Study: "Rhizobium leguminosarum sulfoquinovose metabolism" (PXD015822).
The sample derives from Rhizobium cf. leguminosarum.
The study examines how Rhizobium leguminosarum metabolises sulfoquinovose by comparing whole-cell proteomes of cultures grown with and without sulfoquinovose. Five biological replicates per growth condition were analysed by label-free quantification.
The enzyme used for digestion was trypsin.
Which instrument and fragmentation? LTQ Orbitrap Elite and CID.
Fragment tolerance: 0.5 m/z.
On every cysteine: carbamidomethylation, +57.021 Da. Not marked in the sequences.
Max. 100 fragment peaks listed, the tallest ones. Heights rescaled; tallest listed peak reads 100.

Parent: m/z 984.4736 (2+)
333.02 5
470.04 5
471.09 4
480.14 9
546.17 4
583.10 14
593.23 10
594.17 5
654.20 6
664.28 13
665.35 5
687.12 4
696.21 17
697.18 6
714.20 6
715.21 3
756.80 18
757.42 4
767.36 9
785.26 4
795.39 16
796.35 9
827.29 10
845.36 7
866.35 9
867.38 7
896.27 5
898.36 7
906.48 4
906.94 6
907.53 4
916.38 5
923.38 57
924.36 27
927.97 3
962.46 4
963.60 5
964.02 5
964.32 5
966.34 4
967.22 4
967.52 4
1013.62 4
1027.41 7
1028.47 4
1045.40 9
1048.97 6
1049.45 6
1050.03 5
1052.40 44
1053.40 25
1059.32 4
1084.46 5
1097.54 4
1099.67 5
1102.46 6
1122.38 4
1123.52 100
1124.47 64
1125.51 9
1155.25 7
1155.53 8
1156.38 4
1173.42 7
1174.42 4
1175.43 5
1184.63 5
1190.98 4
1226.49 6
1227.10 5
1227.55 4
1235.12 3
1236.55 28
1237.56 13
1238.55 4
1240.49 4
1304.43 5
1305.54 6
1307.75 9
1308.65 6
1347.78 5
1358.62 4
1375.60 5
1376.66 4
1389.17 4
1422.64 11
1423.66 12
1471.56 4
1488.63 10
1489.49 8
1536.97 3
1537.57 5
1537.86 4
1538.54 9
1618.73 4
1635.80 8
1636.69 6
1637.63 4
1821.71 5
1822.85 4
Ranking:
1. LMSVDDAIAEGAMALFGEK (0.99)
PTMs: none | Calculated monoisotopic mass: 1966.9380 Da | Mass error: -2.7 ppm | Bonds covered: 15 of 18 | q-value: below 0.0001 | Order not fixed by the main ion series: M2-V4, G17-E18
Peak assignments: y3 at 333.02, y4 at 480.14, b5 at 546.17, y5 at 593.23, y5 isotope at 594.17, y6 at 664.28, y6 isotope at 665.35, b7-H2O at 714.20, y7 at 795.39, y7 isotope at 796.35, b8-H2O at 827.29, b8 at 845.36, y8 at 866.35, b9-H2O at 898.36, b9 at 916.38, y9 at 923.38, y9 isotope at 924.36, y18 2+ at 927.97, b10-H2O at 1027.41, b10-H2O isotope at 1028.47, b10 at 1045.40, y10 at 1052.40, y10 isotope at 1053.40, b11-H2O at 1084.46, b11 at 1102.46, y11 at 1123.52, y11 isotope at 1124.47, b12-H2O at 1155.53, b12-H2O isotope at 1156.38, b12 at 1173.42, b12 isotope at 1174.42, y12 at 1236.55, y12 isotope at 1237.56, b13 at 1304.43, y13 at 1307.75, y13 isotope at 1308.65, b14 at 1375.60, b14 isotope at 1376.66, y14 at 1422.64, b15 at 1488.63, b15 isotope at 1489.49, y15 at 1537.57, y16-H2O at 1618.73, b16 at 1635.80, b18 at 1821.71, b18 isotope at 1822.85